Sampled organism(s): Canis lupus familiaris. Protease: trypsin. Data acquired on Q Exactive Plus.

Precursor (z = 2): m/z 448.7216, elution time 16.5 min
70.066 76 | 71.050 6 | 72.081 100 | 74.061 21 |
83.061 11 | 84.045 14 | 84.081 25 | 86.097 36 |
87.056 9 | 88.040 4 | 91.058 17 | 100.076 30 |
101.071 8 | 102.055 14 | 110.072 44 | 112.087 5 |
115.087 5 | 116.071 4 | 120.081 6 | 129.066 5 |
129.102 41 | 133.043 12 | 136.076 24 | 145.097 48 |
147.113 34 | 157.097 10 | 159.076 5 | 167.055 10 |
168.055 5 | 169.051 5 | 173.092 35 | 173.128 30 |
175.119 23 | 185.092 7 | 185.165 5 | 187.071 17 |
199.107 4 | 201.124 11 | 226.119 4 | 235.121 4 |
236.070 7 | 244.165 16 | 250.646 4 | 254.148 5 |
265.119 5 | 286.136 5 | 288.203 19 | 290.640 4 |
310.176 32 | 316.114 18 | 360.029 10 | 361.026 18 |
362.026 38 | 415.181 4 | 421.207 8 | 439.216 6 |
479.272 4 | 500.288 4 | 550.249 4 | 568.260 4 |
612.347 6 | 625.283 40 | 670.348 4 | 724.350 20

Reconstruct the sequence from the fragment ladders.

Neutral precursor mass: 895.429 Da, from m/z 448.7216 at charge 2+.

y-ion ladder, read starting at the C-terminus, from H2O plus a proton (19.018):
y1 147.113: +128.095 = K
y2 310.176: +163.063 = Y
y3 439.216: +129.040 = E
y4 568.260: +129.044 = E
y5 625.283: +57.023 = G
y6 724.350: +99.067 = V
MH+ exceeds the last y ion by 172.09, corresponding to possibly A + T (order not shown)

The steps fix [172.09]VGEEYK, where a mass stands for residues that they leave open.

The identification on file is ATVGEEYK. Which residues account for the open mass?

Gap 172.09 -> AT (172.085)
Calculated mass 895.429 Da; observed 895.429 Da.

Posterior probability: 99%
Annotation: {"72.081": "V immonium", "74.061": "T immonium", "84.045": "E-H2O immonium", "84.081": "K-NH3 immonium", "102.055": "E immonium", "129.102": "y1-H2O", "136.076": "Y immonium", "145.097": "a2", "147.113": "y1", "173.092": "b2", "244.165": "a3", "254.148": "b3-H2O", "310.176": "y2", "316.114": "GEE internal", "415.181": "VGEE internal", "421.207": "y3-H2O", "439.216": "y3", "550.249": "y4-H2O", "568.260": "y4", "625.283": "y5", "724.350": "y6"}